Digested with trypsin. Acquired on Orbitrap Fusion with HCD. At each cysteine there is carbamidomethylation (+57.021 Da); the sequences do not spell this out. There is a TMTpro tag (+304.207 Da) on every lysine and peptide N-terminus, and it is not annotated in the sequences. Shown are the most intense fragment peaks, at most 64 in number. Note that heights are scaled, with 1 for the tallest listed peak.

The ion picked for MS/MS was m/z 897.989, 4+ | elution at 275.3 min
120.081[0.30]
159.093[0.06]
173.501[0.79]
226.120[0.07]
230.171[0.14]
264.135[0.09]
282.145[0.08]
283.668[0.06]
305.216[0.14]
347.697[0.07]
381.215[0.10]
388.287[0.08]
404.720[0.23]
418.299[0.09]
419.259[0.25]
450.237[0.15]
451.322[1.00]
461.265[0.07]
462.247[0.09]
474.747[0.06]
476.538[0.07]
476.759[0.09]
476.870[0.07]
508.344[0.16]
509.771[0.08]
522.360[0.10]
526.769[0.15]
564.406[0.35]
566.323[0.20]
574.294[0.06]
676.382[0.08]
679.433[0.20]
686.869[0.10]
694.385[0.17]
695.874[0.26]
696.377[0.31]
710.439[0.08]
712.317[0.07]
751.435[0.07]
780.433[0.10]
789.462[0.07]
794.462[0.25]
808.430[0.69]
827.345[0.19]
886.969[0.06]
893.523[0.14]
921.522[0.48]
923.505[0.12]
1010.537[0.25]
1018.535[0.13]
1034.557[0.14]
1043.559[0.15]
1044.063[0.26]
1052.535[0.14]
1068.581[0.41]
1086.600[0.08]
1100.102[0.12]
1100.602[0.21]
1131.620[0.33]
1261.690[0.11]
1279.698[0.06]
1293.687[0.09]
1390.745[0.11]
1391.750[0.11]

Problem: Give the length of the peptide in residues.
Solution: 27 residues in total.

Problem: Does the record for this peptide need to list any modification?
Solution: None to report.

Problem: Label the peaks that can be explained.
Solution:
y1: 451.32
y2: 564.41
y3: 679.43
y4: 794.46
y5: 923.51
y6: 1010.54
y9: 1293.69
y10: 1390.75
y10^2: 695.87
b1: 419.26
b2: 566.32
b3: 694.39
b4: 808.43
b5: 921.52
b6: 1068.58
b16^2: 1043.56
b17^2: 1100.10
y10-H2O^2: 686.87
b3-H2O: 676.38
a4: 780.43
a5: 893.52
PPS-H2O internal: 264.14
PPS internal: 282.15
PPSV internal: 381.22
immonium F: 120.08
cleaved tag: 305.22
y10^2 iso1: 696.38
b16^2 iso1: 1044.06
b17^2 iso1: 1100.60
y10 iso1: 1391.75

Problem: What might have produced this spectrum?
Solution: NFQNIFPPSATLHLSNIPPSVSEDDLK
Reliability: 99%

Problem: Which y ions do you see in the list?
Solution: y1, y2, y3, y4, y5, y6, y9 and y10.

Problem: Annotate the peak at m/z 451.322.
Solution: The peak at m/z 451.322 is assigned to y1, which represents the last residue (K), charge 1+.

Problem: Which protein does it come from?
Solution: Polypyrimidine tract-binding protein 1 (Ptbp1, P17225), residues 469 to 495.

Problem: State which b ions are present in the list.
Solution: b1, b2, b3, b4, b5, b6, b16 and b17.